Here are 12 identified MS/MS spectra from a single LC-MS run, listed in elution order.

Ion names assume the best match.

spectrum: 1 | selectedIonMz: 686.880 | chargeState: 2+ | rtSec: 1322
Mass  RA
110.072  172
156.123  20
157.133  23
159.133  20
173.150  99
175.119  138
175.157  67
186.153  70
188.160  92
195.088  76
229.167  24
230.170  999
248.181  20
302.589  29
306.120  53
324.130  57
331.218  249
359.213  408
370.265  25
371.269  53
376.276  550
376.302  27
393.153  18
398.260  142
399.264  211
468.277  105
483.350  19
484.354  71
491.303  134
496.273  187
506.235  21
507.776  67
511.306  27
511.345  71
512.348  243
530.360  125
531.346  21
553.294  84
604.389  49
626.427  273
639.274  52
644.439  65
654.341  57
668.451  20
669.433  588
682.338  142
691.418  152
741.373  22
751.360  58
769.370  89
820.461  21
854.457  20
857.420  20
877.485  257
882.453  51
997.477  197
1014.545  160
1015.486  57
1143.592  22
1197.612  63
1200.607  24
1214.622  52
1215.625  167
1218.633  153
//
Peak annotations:
| m/z | ion |
|---|---|
| 230.17 | whole tag |
| 376.28 | y(1) |
| 359.21 | b(1) |
| 877.49 | y(6) |
| 331.22 | a(1) |
| 997.48 | b(7) |
| 496.27 | b(2) |
| 110.07 | imm. H |
| 1014.55 | y(7) |
| 691.42 | y(4) |
| 682.34 | b(4) |
| 491.30 | y(2) |
| 468.28 | a(2) |
| 769.37 | b(5) |
| 553.29 | b(3) |
| 195.09 | internal HG |
| 507.78 | y(7)^2 |
| 751.36 | b(5)-H2O |
| 324.13 | internal HGE |
| 654.34 | a(4) |
| 306.12 | internal HGE-H2O |
| 882.45 | b(6) |
| 604.39 | y(3) |
| 741.37 | a(5) |
| 820.46 | y(5) |
| 854.46 | a(6) |
Matches:
* (tmt)-EHGESLDK(tmt), 99%
Modified residues: a TMT 6/10/11-plex tag on the N-terminus and a TMT 6/10/11-plex tag on K8
Elemental formula: C53[13C]8H99N13[15N]2O20
Theoretical neutral mass: 1371.7400 Da
Explained intensity: 58%
Protein's organism: Mus musculus
Measured neutral mass: 1371.745 Da

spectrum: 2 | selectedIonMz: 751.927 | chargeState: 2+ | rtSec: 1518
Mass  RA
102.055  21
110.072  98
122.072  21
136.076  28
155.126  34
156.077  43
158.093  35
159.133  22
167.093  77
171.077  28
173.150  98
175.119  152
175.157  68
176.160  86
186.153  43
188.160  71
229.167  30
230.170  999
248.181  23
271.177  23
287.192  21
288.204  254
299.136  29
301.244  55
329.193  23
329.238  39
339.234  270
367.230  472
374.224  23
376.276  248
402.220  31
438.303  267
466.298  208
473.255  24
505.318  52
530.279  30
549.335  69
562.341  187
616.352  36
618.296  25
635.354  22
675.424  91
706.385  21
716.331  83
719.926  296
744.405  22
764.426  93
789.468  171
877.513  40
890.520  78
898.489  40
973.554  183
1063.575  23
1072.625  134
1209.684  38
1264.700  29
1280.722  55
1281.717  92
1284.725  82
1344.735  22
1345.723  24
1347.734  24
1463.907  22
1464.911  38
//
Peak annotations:
| m/z | ion |
|---|---|
| 230.17 | whole tag |
| 367.23 | b(1) |
| 719.93 | precursor-CH4SO^2 |
| 339.23 | a(1) |
| 438.30 | a(2) |
| 376.28 | y(1) |
| 466.30 | b(2) |
| 562.34 | y(3) |
| 973.55 | y(7)-CH4SO |
| 789.47 | y(5) |
| 1072.63 | y(8)-CH4SO |
| 110.07 | imm. H |
| 764.43 | b(5)-CH4SO |
| 675.42 | y(4) |
| 890.52 | y(6) |
| 549.34 | b(3)-CH4SO |
| 505.32 | y(2) |
| 877.51 | b(6)-CH4SO |
| 1063.58 | b(8)-CH4SO |
| 102.06 | imm. E |
Matches:
* (tmt)-HVM(ox)TNLGEK(tmt), 99%
Modified residues: a TMT 6/10/11-plex tag on the N-terminus, oxidation on M3 and a TMT 6/10/11-plex tag on K9
Elemental formula: C59[13C]8H113N15[15N]2O19S
Theoretical neutral mass: 1501.8328 Da
Explained intensity: 66%
Measured neutral mass: 1501.839 Da

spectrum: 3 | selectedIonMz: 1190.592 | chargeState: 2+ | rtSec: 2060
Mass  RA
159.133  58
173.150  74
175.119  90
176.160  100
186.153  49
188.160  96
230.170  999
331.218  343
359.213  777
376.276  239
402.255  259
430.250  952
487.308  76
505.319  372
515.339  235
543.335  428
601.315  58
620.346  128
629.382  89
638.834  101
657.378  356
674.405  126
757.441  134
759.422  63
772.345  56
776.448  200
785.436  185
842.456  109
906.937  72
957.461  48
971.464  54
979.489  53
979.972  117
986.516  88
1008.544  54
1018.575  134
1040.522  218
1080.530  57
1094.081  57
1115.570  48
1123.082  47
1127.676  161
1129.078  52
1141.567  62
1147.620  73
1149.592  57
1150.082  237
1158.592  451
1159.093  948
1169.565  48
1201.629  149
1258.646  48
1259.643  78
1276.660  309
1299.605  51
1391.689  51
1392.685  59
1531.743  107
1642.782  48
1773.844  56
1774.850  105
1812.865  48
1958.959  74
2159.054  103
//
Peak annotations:
| m/z | ion |
|---|---|
| 230.17 | whole tag |
| 430.25 | b(2) |
| 1159.09 | precursor-CH4SO^2 iso1 |
| 359.21 | b(1) |
| 1158.59 | precursor-CH4SO^2 |
| 543.34 | b(3) |
| 505.32 | y(2) |
| 657.38 | b(4) |
| 331.22 | a(1) |
| 1276.66 | y(8) |
| 402.26 | a(2) |
| 376.28 | y(1) |
| 515.34 | a(3) |
| 1040.52 | b(8)-CH4SO |
| 776.45 | y(4) |
| 785.44 | b(5) |
| 757.44 | a(5) |
| 1018.58 | y(6) |
| 620.35 | y(3) |
| 842.46 | b(6) |
| 1531.74 | y(11)-CH4SO |
| 1774.85 | y(13)-CH4SO iso1 |
| 638.83 | y(8)^2 |
| 629.38 | a(4) |
| 1259.64 | y(8)-NH3 |
| 487.31 | y(2)-H2O |
| 1147.62 | y(7) |
| 759.42 | y(4)-NH3 |
| 1392.69 | y(9) iso1 |
| 1773.84 | y(13)-CH4SO |
| 1391.69 | y(9) |
| 1258.65 | y(8)-H2O |
| 1169.57 | b(9)-CH4SO |
Matches:
* (tmt)-EAINQGM(ox)DEELERDEK(tmt), 99%
Modified residues: a TMT 6/10/11-plex tag on the N-terminus, oxidation on M7 and a TMT 6/10/11-plex tag on K16
Elemental formula: C92[13C]8H164N24[15N]2O38S
Theoretical neutral mass: 2379.1630 Da
Explained intensity: 78%
Protein's organism: Mus musculus
Measured neutral mass: 2379.169 Da

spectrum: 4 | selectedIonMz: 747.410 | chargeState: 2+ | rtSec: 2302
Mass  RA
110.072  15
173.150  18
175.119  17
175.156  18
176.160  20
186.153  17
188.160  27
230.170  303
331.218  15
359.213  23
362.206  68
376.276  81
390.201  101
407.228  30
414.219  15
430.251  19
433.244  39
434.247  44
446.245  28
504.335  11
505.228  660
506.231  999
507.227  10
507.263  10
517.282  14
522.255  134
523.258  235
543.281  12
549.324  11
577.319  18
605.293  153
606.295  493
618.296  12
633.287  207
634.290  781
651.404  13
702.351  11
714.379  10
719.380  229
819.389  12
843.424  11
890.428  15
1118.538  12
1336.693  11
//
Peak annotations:
| m/z | ion |
|---|---|
| 230.17 | whole tag |
| 376.28 | y(1) |
| 359.21 | b(1) |
| 430.25 | b(2) |
| 577.32 | b(3) |
| 110.07 | imm. H |
| 331.22 | a(1) |
| 651.40 | y(3) |
| 843.42 | b(5) |
| 549.32 | a(3) |
| 504.34 | y(2) |
| 714.38 | b(4) |
Matches:
* (tmt)-EAFHEFQK(tmt), 90%
Modified residues: a TMT 6/10/11-plex tag on the N-terminus and a TMT 6/10/11-plex tag on K8
Elemental formula: C64[13C]8H106N14[15N]2O18
Theoretical neutral mass: 1492.8080 Da
Explained intensity: 11%
Protein's organism: Mus musculus
Measured neutral mass: 1492.805 Da

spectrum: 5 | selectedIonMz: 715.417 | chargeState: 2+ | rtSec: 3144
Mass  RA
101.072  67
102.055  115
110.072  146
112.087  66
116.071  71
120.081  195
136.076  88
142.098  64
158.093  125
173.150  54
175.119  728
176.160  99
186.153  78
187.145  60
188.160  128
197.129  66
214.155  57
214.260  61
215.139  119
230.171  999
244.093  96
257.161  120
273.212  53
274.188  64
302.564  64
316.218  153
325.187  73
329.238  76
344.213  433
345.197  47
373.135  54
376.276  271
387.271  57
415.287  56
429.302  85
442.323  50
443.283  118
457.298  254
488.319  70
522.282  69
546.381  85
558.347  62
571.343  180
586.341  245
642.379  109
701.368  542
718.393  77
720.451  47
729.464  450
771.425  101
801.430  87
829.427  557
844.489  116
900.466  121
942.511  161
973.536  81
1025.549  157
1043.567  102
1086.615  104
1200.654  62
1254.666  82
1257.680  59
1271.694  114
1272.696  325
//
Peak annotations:
| m/z | ion |
|---|---|
| 230.17 | whole tag |
| 175.12 | y(1) |
| 829.43 | b(5) |
| 701.37 | b(4) |
| 729.46 | y(6) |
| 344.21 | b(1) |
| 457.30 | b(2) |
| 586.34 | b(3) |
| 942.51 | b(6) |
| 1025.55 | b(7)-H2O |
| 316.22 | a(1) |
| 158.09 | y(1)-NH3 |
| 257.16 | y(2)-NH3 |
| 215.14 | internal IT |
| 844.49 | y(7) |
| 102.06 | imm. E |
| 1086.62 | y(9) |
| 1043.57 | b(7) |
| 244.09 | internal DQ |
| 801.43 | a(5) |
| 429.30 | a(2) |
| 973.54 | y(8) |
| 488.32 | y(4) |
| 101.07 | imm. Q |
| 112.09 | imm. R-NH3 |
| 197.13 | internal IT-H2O |
| 274.19 | y(2) |
| 558.35 | a(3) |
| 187.15 | internal IT-CO |
| 387.27 | y(3) |
| 373.14 | internal EDQ |
Matches:
* (tmt)-NLEDQITLVR, 99%
Modified residues: a TMT 6/10/11-plex tag on the N-terminus
Elemental formula: C59[13C]4H109N16[15N]O20
Theoretical neutral mass: 1428.8139 Da
Explained intensity: 66%
Protein's organism: Mus musculus
Measured neutral mass: 1428.819 Da
Apparently also in the isolation window: (tmt)-NVQAEEM(ox)VEFSSGLK(tmt) (3+), giving y(1) 376.28, b(2) 443.28, y(3) 546.38, b(3) 571.34, b(4) 642.38, y(5) 720.45, b(5) 771.43, b(6) 900.47

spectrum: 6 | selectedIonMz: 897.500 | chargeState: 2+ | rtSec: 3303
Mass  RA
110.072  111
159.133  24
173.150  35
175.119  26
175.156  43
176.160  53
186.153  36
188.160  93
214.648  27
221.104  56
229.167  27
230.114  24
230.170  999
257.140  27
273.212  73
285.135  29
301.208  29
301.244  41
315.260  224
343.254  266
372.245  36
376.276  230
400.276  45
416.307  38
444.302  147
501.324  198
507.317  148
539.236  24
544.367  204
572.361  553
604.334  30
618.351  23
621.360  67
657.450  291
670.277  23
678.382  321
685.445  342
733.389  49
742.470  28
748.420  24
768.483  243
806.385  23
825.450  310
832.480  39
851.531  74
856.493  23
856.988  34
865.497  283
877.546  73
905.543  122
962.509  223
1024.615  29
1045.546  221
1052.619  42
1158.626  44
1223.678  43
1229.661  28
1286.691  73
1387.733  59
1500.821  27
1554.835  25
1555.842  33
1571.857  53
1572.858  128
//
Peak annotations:
| m/z | ion |
|---|---|
| 230.17 | whole tag |
| 572.36 | b(4) |
| 685.45 | b(5) |
| 678.38 | y(4) |
| 825.45 | y(5) |
| 657.45 | a(5) |
| 865.50 | precursor-CH4SO^2 |
| 343.25 | b(1) |
| 768.48 | b(6)-CH4SO |
| 376.28 | y(1) |
| 315.26 | a(1) |
| 962.51 | y(6) |
| 1045.55 | y(7)-CH4SO |
| 544.37 | a(4) |
| 501.32 | b(3) |
| 507.32 | y(2) |
| 444.30 | b(2) |
| 905.54 | b(7)-CH4SO |
| 110.07 | imm. H |
| 1286.69 | y(10)-CH4SO |
| 621.36 | y(3) |
| 1387.73 | y(11)-CH4SO |
| 1158.63 | y(8)-CH4SO |
| 1223.68 | b(10)-CH4SO |
| 832.48 | b(6) |
| 416.31 | a(2) |
| 604.33 | y(3)-NH3 |
| 285.14 | internal HF |
| 1229.66 | y(9)-CH4SO |
| 257.14 | internal HF-CO |
| 230.11 | internal TGA |
Matches:
* (tmt)-LTGAIM(ox)HFGNMK(tmt), 99%
Modified residues: a TMT 6/10/11-plex tag on the N-terminus, oxidation on M6 and a TMT 6/10/11-plex tag on K12
Elemental formula: C74[13C]8H134N18[15N]2O20S2
Theoretical neutral mass: 1792.9734 Da
Explained intensity: 81%
Protein's organism: Mus musculus
Measured neutral mass: 1792.985 Da

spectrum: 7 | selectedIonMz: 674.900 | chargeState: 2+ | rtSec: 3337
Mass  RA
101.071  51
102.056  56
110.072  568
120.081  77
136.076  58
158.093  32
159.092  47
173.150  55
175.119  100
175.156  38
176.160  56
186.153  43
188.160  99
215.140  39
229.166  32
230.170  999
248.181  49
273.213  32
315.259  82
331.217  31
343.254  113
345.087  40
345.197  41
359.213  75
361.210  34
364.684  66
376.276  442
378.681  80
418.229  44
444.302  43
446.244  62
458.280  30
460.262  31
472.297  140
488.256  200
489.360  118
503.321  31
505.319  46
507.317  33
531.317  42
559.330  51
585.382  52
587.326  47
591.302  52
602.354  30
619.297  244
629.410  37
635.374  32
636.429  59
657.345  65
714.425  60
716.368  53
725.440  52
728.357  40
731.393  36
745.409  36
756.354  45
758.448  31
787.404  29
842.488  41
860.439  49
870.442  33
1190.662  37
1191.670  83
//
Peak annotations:
| m/z | ion |
|---|---|
| 230.17 | whole tag |
| 376.28 | y(1) |
| 489.36 | y(2) |
| 102.06 | imm. E |
| 860.44 | b(6) |
| 418.23 | b(2) |
| 531.32 | b(3) |
| 731.39 | b(5) |
| 361.21 | b(1) |
| 503.32 | a(3) |
| 602.35 | b(4) |
Matches:
* (tmt)-MGLAEEIK(tmt), 90%
Modified residues: a TMT 6/10/11-plex tag on the N-terminus and a TMT 6/10/11-plex tag on K8
Elemental formula: C54[13C]8H107N11[15N]2O17S
Theoretical neutral mass: 1347.7838 Da
Explained intensity: 34%
Protein's organism: Mus musculus
Measured neutral mass: 1347.785 Da

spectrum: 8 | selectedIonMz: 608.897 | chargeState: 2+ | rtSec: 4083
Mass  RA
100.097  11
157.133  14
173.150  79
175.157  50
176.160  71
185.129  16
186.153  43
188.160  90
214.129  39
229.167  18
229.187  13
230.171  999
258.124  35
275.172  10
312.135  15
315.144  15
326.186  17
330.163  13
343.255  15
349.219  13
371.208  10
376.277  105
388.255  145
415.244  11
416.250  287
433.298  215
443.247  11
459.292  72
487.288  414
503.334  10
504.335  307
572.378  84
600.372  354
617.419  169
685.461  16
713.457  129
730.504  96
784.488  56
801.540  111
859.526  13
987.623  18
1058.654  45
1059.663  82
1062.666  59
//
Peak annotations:
| m/z | ion |
|---|---|
| 230.17 | whole tag |
| 487.29 | b(2) |
| 600.37 | b(3) |
| 504.34 | y(3) |
| 416.25 | b(1) |
| 433.30 | y(2) |
| 617.42 | y(4) |
| 388.26 | a(1) |
| 713.46 | b(4) |
| 801.54 | y(6) |
| 376.28 | y(1) |
| 730.50 | y(5) |
| 572.38 | a(3) |
| 459.29 | a(2) |
| 784.49 | b(5) |
| 185.13 | internal AL |
| 685.46 | a(4) |
| 157.13 | internal AL-CO |
Matches:
* (tmt)-WALIAGK(tmt), 99%
Modified residues: a TMT 6/10/11-plex tag on the N-terminus and a TMT 6/10/11-plex tag on K7
Elemental formula: C53[13C]8H99N11[15N]2O12
Theoretical neutral mass: 1215.7745 Da
Explained intensity: 82%
Protein's organism: Mus musculus
Measured neutral mass: 1215.779 Da

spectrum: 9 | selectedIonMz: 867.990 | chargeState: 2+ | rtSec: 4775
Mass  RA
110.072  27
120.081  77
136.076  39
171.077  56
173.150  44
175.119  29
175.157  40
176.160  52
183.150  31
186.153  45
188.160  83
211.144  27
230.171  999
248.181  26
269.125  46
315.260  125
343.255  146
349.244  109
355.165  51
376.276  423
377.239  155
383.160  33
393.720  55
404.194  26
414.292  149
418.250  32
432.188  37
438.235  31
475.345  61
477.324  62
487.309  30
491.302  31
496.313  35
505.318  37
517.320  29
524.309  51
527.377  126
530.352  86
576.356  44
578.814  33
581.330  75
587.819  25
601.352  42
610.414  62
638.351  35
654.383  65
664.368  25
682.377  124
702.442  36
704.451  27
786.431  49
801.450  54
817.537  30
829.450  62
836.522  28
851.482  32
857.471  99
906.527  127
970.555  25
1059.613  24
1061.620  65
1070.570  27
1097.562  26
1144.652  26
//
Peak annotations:
| m/z | ion |
|---|---|
| 230.17 | whole tag |
| 376.28 | y(1) |
| 377.24 | b(1) |
| 906.53 | y(6) |
| 682.38 | b(4) |
| 349.24 | a(1) |
| 120.08 | imm. F |
| 581.33 | b(3) |
| 654.38 | a(4) |
| 829.45 | b(5) |
| 475.35 | y(2) |
| 801.45 | a(5) |
| 524.31 | b(2) |
| 269.13 | internal PGN |
| 136.08 | imm. Y |
| 432.19 | internal PGNY |
| 496.31 | a(2) |
| 1097.56 | b(8) |
| 664.37 | b(4)-H2O |
Matches:
* (tmt)-FFGTFPGNYVK(tmt), 99%
Modified residues: a TMT 6/10/11-plex tag on the N-terminus and a TMT 6/10/11-plex tag on K11
Elemental formula: C80[13C]8H125N15[15N]2O19
Theoretical neutral mass: 1733.9547 Da
Explained intensity: 54%
Protein's organism: Mus musculus
Measured neutral mass: 1733.965 Da
Apparently also in the isolation window: (tmt)-IALM(ox)PLFQAEK(tmt) (2+), giving b(2) 414.29, y(2) 505.32, b(3) 527.38, y(3) 576.36, y(5) 851.48, y(7) 1061.62

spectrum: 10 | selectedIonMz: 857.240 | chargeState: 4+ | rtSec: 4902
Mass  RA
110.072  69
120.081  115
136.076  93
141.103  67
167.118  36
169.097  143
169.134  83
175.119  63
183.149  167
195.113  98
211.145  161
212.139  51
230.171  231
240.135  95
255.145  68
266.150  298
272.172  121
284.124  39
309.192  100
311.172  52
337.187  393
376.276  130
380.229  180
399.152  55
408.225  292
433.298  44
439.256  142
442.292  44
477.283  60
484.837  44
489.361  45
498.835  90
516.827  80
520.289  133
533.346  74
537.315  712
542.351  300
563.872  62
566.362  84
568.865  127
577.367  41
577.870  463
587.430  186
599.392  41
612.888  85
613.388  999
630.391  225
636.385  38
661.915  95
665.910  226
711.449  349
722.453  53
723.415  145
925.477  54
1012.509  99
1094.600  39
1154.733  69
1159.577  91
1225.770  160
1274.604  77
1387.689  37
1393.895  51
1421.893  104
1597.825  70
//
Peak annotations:
| m/z | ion |
|---|---|
| 613.39 | b(9)^2 |
| 537.32 | y(5) |
| 577.87 | b(8)^2 |
| 337.19 | internal PPAA |
| 711.45 | b(11)^2 |
| 542.35 | b(7)^2 |
| 266.15 | internal PPA |
| 408.23 | internal PPAAA |
| 230.17 | whole tag |
| 587.43 | b(1) |
| 183.15 | internal PL-CO |
| 211.15 | internal PL |
| 1225.77 | b(9) |
| 723.42 | y(7) |
| 169.10 | internal PA |
| 439.26 | internal PLLD |
| 520.29 | y(5)-NH3 |
| 568.87 | b(8)-H2O^2 |
| 272.17 | y(2) |
| 120.08 | imm. F |
| 1421.89 | b(11) |
| 1012.51 | y(10) |
| 195.11 | internal PP |
| 240.14 | internal PAA |
| 661.92 | b(10)^2 |
| 1159.58 | y(11) |
| 498.84 | b(6)^2 |
| 1274.60 | y(12) |
| 533.35 | b(7)-H2O^2 |
| 1597.83 | y(15) |
| 1154.73 | b(8) |
| 255.15 | y(2)-NH3 |
| 141.10 | internal PA-CO |
| 175.12 | y(1) |
| 925.48 | y(9) |
| 311.17 | internal PAAA |
| 1393.90 | a(11) |
| 442.29 | b(5)^2 |
| 636.39 | y(6) |
| 1387.69 | y(13) |
| 167.12 | internal PP-CO |
Matches:
* (tmt)-K(tmt)PAAGLSAAPVPPAAAPLLDFSSDSVPPAPR, 99%
Modified residues: a TMT 6/10/11-plex tag on the N-terminus and a TMT 6/10/11-plex tag on K1
Elemental formula: C151[13C]8H255N37[15N]2O44
Theoretical neutral mass: 3424.9124 Da
Explained intensity: 79%
Protein's organism: Mus musculus
Measured neutral mass: 3424.931 Da

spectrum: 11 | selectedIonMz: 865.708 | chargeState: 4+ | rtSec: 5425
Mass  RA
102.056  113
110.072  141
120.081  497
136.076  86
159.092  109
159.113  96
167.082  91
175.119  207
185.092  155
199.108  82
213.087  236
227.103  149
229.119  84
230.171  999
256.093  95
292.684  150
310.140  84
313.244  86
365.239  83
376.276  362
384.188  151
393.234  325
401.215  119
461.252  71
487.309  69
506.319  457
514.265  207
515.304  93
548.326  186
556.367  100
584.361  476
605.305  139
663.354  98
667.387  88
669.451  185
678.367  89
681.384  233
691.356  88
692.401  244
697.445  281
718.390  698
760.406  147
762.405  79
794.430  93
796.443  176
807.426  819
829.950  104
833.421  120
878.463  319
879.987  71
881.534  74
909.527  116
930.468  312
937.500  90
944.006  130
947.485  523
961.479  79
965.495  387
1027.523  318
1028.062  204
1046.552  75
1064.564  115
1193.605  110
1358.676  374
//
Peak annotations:
| m/z | ion |
|---|---|
| 230.17 | whole tag |
| 807.43 | b(4) |
| 718.39 | y(6) |
| 947.49 | b(6)-H2O |
| 120.08 | imm. F |
| 584.36 | internal PEK(tmt) |
| 506.32 | b(2) |
| 965.50 | b(6) |
| 1358.68 | y(12) |
| 393.23 | b(1) |
| 878.46 | b(5) |
| 1027.52 | y(9) |
| 930.47 | y(8) |
| 697.45 | internal PEK(tmt)I |
| 692.40 | b(3) |
| 213.09 | internal PD |
| 175.12 | y(1) |
| 514.27 | y(9)^2 |
| 1028.06 | y(16)^2 |
| 796.44 | internal PDPEK(tmt) |
| 185.09 | internal PS |
| 384.19 | y(3)-NH3 |
| 227.10 | internal EP |
| 605.31 | y(5) |
| 833.42 | y(7) |
| 401.22 | y(3) |
| 909.53 | internal PDPEK(tmt)I |
| 1064.56 | b(7) |
| 102.06 | imm. E |
| 1193.61 | b(8) |
| 159.09 | imm. W |
| 167.08 | internal PS-H2O |
| 937.50 | a(6) |
| 136.08 | imm. Y |
| 229.12 | internal VE |
| 310.14 | internal PDP |
| 365.24 | a(1) |
| 199.11 | internal EP-CO |
| 1046.55 | b(7)-H2O |
| 881.53 | internal PEK(tmt)IPS |
| 487.31 | internal EK(tmt) |
Matches:
* (tmt)-YLWDASVEPDPEK(tmt)IPSFPPDLGFPER, 99%
Modified residues: a TMT 6/10/11-plex tag on the N-terminus and a TMT 6/10/11-plex tag on K13
Elemental formula: C157[13C]8H241N33[15N]2O46
Theoretical neutral mass: 3458.7804 Da
Explained intensity: 78%
Protein's organism: Mus musculus
Measured neutral mass: 3458.803 Da

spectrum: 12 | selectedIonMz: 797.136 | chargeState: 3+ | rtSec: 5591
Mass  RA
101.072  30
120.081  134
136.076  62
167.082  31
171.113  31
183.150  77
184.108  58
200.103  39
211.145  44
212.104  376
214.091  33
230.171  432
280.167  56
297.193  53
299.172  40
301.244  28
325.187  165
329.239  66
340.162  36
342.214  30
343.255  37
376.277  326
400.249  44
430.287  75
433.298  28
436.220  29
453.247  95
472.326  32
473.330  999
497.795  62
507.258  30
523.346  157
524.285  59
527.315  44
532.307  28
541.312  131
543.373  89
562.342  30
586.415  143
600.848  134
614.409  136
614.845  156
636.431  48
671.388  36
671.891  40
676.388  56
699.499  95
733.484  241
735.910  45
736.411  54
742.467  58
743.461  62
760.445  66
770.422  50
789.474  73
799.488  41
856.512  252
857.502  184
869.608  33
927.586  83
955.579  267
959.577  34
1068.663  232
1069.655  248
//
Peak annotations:
| m/z | ion |
|---|---|
| 230.17 | whole tag |
| 376.28 | y(1) |
| 733.48 | y(4) |
| 523.35 | y(2) |
| 614.85 | b(6)^2 |
| 120.08 | imm. F |
| 541.31 | b(5)^2 |
| 497.80 | b(4)^2 |
| 736.41 | b(8)^2 iso1 |
| 770.42 | b(9)-H2O^2 |
| 636.43 | y(3) |
| 735.91 | b(8)^2 |
| 671.89 | b(7)^2 iso1 |
| 671.39 | b(7)^2 |
| 532.31 | b(5)-H2O^2 |
Matches:
* (tmt)-K(tmt)MFESFIESVPLFK(tmt), 99%
Modified residues: a TMT 6/10/11-plex tag on the N-terminus, a TMT 6/10/11-plex tag on K1 and a TMT 6/10/11-plex tag on K14
Elemental formula: C106[13C]12H184N19[15N]3O27S
Theoretical neutral mass: 2388.3736 Da
Explained intensity: 28%
Protein's organism: Mus musculus
Measured neutral mass: 2388.386 Da
Apparently also in the isolation window: (tmt)-VTIAQGGVLPNIQAVLLPK(tmt) (3+), giving b(2) 430.29, y(2) 473.33, b(3) 543.37, y(3) 586.42, b(4) 614.41, y(4) 699.50, b(5) 742.47, b(6) 799.49, b(7) 856.51, y(6) 869.61, b(8) 955.58, b(9) 1068.66

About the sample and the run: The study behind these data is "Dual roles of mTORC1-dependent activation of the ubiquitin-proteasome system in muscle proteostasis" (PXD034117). The sample originates from Mus musculus. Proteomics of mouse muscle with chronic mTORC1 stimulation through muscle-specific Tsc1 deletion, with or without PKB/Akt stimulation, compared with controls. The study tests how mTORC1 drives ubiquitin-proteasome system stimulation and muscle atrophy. Protease used: trypsin. The measurements were made on Q Exactive HF.